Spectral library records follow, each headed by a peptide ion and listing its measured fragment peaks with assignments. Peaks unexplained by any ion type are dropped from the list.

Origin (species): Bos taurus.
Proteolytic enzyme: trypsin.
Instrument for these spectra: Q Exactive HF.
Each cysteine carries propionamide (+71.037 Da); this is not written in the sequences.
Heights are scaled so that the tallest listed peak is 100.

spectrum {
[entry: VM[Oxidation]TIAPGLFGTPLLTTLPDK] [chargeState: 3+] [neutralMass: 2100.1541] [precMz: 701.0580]
       M/Z  Intensity        Ion
--------------------------------
   147.112         18         y1
   183.149         31 int(PL-CO)
   205.097         15    int(FG)
   211.143         25    int(PL)
   247.110         33         b2
   268.165         23   int(PGL)
   348.158         21         b3
   359.193         95         y3
   472.273         21         y4
   499.300         31     y9(2+)
   514.269         19     b5-H2O
   532.280         20         b5
   573.325         19         y5
   639.407         15 int(PLLTTL)
   674.372         37         y6
   686.353         42         b7
   776.441         22 y15-H2O(2+)
   781.425         20     b8-H2O
   787.453         54         y7
   799.435         58         b8
   900.537         19         y8
   997.590        100         y9
  1137.651         20    y11-H2O
  1155.663         21        y11
}
Confidence in the match: confident

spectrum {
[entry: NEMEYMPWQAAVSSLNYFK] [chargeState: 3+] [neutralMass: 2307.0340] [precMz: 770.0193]
       M/Z  Intensity        Ion
--------------------------------
   159.091         42     imm(W)
   216.098         41         a2
   244.093         57         b2
   294.179         30         y2
   375.130         34         b3
   412.197         76   int(PWQ)
   504.173         27         b4
   554.269         27     y4-NH3
   571.289         35         y4
   667.227         36         b5
   798.270         43         b6
   858.434        100         y7
   957.505         64         y8
  1028.546         65         y9
  1099.569         69        y10
}
Confidence in the match: confident

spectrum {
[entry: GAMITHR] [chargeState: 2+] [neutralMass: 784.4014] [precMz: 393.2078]
       M/Z  Intensity        Ion
--------------------------------
    74.060          9     imm(T)
    86.097         97   imm(L/I)
   101.071         43         a2
   104.053        100     imm(M)
   110.072         20     imm(H)
   112.087          7 imm(R-NH3)
   129.066         24         b2
   175.119         75         y1
   260.106         20         b3
   263.658         10     y4(2+)
   312.178         12         y2
   329.179         22     y5(2+)
   364.696          9     y6(2+)
   413.225         77         y3
   526.310         47         y4
   657.347         20         y5
}
Confidence in the match: confident

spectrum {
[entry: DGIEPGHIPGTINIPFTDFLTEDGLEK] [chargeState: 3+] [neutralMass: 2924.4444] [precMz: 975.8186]
       M/Z  Intensity        Ion
--------------------------------
   217.133         17 int(PF-CO)
   228.134         11    int(IN)
   245.129         10    int(PF)
   258.145         13         a3
   286.139         19         b3
   346.176          8   int(PFT)
   405.225         12  int(PGHI)
   415.181         14         b4
   446.259         11         y4
   461.201         13  int(PFTD)
   483.252          8 int(PGTIN)
   561.287          8         y5
   596.343          9 int(PGTINI)
   651.323          9    b13(2+)
   690.329         10         y6
   706.313          9         b7
   707.867         14    b14(2+)
   747.354         10 y13-H2O(2+)
   756.361         29    y13(2+)
   791.377         27         y7
   819.397         43         b8
   904.459         16         y8
  1051.527         18         y9
  1056.509          9    b11-H2O
  1074.517         13        b11
  1166.555         15        y10
  1187.599         12        b12
  1267.610         25        y11
  1301.646         33        b13
  1493.718          9    y13-H2O
  1511.723        100        y13
}
Confidence in the match: confident

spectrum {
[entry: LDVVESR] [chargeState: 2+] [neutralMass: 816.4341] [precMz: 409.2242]
       M/Z  Intensity        Ion
--------------------------------
    72.081         52     imm(V)
    84.044          4 imm(E-H2O)
    86.097        100   imm(L/I)
   102.055          8     imm(E)
   171.149          6 int(VV-CO)
   175.119         13         y1
   199.144          4    int(VV)
   201.123         25         a2
   229.118         29         b2
   262.151         19         y2
   328.185          5         b3
   391.193         17         y3
   490.260         28         y4
   589.329         30         y5
   704.356         17         y6
}
Confidence in the match: confident